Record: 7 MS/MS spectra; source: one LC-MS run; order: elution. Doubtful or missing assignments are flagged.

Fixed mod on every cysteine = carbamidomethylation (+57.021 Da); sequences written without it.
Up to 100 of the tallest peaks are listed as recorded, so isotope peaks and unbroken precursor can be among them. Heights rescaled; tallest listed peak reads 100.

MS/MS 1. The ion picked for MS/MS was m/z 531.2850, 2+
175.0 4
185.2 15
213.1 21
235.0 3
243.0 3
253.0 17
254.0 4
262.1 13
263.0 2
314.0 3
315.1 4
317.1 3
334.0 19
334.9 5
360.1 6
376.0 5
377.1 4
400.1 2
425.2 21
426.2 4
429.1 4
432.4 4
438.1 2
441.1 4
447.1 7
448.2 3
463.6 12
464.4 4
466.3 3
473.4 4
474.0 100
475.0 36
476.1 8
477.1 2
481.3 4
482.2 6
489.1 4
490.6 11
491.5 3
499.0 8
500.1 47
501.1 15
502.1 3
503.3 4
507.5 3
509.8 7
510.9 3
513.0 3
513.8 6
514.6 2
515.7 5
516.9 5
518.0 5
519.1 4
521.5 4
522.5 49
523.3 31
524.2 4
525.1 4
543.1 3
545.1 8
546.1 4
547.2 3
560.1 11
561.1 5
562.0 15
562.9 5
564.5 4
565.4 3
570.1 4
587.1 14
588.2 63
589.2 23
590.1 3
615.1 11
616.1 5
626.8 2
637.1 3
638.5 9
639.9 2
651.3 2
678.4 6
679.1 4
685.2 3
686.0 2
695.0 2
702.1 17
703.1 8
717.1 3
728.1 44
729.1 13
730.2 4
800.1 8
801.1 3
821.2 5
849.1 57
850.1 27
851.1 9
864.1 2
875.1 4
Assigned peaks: 175.0 y1 +R; 262.1 y2 +S; 474.0 y4 +PN[Deamidated]; 587.1 y5 +I; 702.1 y6 +D; 849.1 y7 +F; 425.2 y7^2; 213.1 b2 +VL; 588.2 b5 +FDI; 185.2 a2; 522.5 precursor-H2O^2; 589.2 b5 M+1; 703.1 y6 M+1; 850.1 y7 M+1
Call: VLFDIPN[Deamidated]SR - very likely
Monoisotopic mass: 1060.5553 Da; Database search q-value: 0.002; Precursor neutral mass: 1060.555 Da

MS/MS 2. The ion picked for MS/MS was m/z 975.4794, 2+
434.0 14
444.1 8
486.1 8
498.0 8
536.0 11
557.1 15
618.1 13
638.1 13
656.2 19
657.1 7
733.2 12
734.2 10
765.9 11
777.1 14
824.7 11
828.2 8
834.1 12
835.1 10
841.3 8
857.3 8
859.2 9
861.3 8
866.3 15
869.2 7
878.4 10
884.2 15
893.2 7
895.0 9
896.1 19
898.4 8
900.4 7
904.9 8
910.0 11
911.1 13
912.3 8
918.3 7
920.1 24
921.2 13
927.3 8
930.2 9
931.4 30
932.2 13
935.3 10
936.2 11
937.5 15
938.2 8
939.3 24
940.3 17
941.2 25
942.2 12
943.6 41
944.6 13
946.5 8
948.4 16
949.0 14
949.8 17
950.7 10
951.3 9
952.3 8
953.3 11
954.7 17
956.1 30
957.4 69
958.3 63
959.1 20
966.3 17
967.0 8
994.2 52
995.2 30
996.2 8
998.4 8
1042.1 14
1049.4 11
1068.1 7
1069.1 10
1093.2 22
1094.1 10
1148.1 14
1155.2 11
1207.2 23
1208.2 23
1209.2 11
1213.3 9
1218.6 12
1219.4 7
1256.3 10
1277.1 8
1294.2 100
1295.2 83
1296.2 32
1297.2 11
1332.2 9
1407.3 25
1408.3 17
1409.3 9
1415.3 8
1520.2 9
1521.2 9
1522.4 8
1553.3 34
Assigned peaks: 434.0 y4; 618.1 y6 +AL; 733.2 y7 +D; 834.1 y8 +T; 994.2 y9 +C; 1093.2 y10 +V; 1207.2 y11 +N; 1294.2 y12 +S; 1407.3 y13 +I; 824.7 y15^2 +QL; 656.2 b6; 857.3 b8 +SN; 956.1 b9 +V; 1332.2 b12 +CTD; 1277.1 y12-NH3; 638.1 b6-H2O; 966.3 precursor-H2O^2; 657.1 b6 M+1; 995.2 y9 M+1; 1094.1 y10 M+1; 1295.2 y12 M+1; 1408.3 y13 M+1
Call: VN[Deamidated]SQLISNVCTDALSAEK - toss-up; or VNSQ[Deamidated]LISNVCTDALSAEK - long shot
Precursor neutral mass: 1948.944 Da

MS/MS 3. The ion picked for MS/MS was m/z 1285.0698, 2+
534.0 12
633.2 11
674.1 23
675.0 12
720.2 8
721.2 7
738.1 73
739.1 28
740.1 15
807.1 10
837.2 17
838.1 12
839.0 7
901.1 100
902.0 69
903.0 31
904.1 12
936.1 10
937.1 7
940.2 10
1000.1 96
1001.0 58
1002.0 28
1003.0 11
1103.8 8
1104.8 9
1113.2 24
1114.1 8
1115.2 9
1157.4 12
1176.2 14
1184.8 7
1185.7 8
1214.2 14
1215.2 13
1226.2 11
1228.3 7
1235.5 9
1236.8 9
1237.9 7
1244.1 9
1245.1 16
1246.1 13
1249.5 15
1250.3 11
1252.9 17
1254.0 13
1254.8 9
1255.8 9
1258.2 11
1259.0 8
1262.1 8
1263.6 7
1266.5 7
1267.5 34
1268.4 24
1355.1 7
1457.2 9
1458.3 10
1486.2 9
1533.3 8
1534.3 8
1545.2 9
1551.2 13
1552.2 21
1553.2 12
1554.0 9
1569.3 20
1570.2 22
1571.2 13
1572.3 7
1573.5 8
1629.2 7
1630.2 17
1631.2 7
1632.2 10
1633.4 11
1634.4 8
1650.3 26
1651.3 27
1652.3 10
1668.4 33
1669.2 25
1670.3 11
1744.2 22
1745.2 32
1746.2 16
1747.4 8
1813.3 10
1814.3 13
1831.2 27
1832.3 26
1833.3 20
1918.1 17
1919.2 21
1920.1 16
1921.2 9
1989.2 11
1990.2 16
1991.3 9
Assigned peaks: 534.0 y4; 901.1 y7 +YGM[Oxidation]; 1000.1 y8 +V; 1113.2 y9 +I; 1214.2 y10 +T; 1458.3 y12 +DE; 940.2 b9; 1226.2 b12 +GND; 1355.1 b13 +E; 1569.3 b15 +TI; 1668.4 b16 +V; 633.2 b6-H2O; 807.1 b8-H2O; 738.1 y6 or b7; 902.0 y7 M+1; 1001.0 y8 M+1; 1114.1 y9 M+1; 1215.2 y10 M+1; 1570.2 b15 M+1; 1669.2 b16 M+1
Call: FATFIASSN[Deamidated]GNDETIVYGM[Oxidation]AQCR - very likely
Monoisotopic mass: 2568.1261 Da; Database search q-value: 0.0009; Precursor neutral mass: 2568.125 Da

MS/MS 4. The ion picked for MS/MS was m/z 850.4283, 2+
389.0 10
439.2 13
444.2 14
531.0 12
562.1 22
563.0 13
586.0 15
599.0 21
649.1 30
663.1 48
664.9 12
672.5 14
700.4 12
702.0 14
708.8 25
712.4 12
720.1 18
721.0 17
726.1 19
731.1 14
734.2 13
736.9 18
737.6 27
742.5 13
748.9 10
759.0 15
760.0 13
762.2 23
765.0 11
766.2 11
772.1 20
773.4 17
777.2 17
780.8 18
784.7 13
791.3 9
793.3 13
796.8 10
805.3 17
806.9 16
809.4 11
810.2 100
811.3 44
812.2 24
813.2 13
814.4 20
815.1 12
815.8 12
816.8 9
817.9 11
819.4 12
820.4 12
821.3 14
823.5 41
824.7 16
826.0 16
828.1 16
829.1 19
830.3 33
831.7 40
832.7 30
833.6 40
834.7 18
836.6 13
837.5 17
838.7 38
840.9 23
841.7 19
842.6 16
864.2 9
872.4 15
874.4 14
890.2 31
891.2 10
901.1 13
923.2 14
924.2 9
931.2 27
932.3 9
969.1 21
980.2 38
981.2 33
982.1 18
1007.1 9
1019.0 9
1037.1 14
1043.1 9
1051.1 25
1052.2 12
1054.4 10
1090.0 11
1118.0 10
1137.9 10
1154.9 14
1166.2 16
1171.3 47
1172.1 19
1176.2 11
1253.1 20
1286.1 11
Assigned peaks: 562.1 y4; 663.1 y5 +T; 810.2 y6 +F; 923.2 y7 +I; 980.2 y8 +G; 708.8 y12^2; 649.1 b6; 720.1 b7 +A; 777.2 b8 +G; 890.2 b9 +I; 811.3 y6 M+1; 891.2 b9 M+1; 924.2 y7 M+1
Call: LGIYSDAGIFTCQVR - near certain
Monoisotopic mass: 1698.8399 Da; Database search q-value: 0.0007; Precursor neutral mass: 1698.842 Da

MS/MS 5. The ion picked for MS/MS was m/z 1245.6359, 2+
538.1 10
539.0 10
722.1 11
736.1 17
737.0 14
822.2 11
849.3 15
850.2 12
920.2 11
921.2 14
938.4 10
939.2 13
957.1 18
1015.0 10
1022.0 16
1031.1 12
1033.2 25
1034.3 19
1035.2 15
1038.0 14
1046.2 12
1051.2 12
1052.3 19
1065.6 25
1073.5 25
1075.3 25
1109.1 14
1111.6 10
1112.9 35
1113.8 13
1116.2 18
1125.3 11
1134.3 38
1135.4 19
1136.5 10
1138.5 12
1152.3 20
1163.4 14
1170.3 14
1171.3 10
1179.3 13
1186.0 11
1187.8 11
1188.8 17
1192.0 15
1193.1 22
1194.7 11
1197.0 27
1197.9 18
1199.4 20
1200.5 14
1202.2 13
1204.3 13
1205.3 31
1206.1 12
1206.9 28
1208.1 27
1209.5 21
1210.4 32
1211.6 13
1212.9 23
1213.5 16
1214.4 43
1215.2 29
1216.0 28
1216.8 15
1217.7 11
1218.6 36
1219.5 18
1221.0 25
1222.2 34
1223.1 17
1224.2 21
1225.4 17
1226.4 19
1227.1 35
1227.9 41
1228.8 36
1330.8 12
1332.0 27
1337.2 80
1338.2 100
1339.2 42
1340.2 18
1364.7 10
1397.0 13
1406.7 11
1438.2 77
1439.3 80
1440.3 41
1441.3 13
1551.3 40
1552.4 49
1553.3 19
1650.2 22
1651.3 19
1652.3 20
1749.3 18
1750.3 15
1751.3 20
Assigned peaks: 736.1 y6; 1125.3 y9 +NFQ; 1337.2 y11 +PD; 1438.2 y12 +T; 1551.3 y13 +L; 938.4 b10; 1051.2 b11 +L; 1152.3 b12 +T; 722.1 b8-H2O; 822.2 b9-NH3; 920.2 b10-H2O; 921.2 b10-NH3; 1134.3 b12-H2O; 1135.4 b12-H2O M+1; 1439.3 y12 M+1
Call: IASAPSNVVVLTPDNFQEVVM[Oxidation]DK via the M+1 peak - toss-up
Precursor neutral mass: 2489.257 Da (M+1 peak)

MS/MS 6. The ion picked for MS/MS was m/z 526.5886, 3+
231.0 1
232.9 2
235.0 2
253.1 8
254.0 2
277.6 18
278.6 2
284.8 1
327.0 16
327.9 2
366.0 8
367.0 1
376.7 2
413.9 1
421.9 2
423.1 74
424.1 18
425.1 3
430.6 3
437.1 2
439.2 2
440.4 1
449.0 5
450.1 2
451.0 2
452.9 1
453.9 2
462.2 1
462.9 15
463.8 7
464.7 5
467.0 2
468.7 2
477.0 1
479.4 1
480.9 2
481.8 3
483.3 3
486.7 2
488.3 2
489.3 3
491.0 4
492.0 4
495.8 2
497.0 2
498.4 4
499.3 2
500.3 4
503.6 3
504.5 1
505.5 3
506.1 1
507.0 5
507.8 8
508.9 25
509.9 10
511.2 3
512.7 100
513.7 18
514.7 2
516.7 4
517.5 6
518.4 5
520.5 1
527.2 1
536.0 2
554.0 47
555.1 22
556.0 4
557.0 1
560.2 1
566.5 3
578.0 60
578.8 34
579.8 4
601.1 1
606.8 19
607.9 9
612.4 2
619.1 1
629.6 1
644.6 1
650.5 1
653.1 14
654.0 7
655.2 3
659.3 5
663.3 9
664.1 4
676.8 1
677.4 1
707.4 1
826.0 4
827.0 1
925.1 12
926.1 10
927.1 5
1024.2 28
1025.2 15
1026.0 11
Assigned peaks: 253.1 y2 +PH; 366.0 y3 +I; 423.1 y4 +G; 554.0 y5 +M; 277.6 y5^2; 653.1 y6 +V; 327.0 y6^2; 659.3 y12^2; 507.0 b4; 925.1 b8; 1024.2 b9 +V; 512.7 b9^2; 578.0 b10^2 +M; 606.8 b11^2 +G; 663.3 b12^2 +I; 235.0 y2-H2O; 462.9 b8^2 or y9^2; 367.0 y3 M+1; 424.1 y4 M+1; 555.1 y5 M+1; 1025.2 b9 M+1
Call: FLDMFGDVVMGIPH - near certain
Monoisotopic mass: 1576.7418 Da; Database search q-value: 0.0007; Precursor neutral mass: 1576.744 Da

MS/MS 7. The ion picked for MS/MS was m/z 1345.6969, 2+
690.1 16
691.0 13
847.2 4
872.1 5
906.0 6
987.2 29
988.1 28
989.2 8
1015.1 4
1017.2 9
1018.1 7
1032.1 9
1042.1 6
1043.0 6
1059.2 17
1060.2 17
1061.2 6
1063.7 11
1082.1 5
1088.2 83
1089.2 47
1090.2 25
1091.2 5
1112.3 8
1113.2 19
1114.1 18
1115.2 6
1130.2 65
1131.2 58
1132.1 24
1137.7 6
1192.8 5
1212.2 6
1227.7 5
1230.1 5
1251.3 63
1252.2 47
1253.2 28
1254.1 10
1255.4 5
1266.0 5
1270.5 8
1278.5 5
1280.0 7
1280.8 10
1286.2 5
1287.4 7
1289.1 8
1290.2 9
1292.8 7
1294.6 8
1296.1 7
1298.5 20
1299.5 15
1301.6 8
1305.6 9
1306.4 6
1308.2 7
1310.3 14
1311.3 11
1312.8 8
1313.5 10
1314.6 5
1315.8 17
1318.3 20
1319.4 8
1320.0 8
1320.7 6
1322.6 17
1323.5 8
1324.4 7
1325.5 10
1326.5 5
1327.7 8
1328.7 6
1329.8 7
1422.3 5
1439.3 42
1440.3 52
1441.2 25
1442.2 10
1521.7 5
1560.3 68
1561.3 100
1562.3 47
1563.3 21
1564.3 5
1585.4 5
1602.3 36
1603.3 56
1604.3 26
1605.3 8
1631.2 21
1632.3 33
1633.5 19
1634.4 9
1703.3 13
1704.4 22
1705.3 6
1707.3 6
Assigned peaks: nothing assigned
Call: unassigned
Precursor neutral mass: 2689.379 Da

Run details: Digestion enzyme: trypsin. Fragmentation used: CID. Low-resolution MS/MS; allow 0.5 m/z on fragment masses.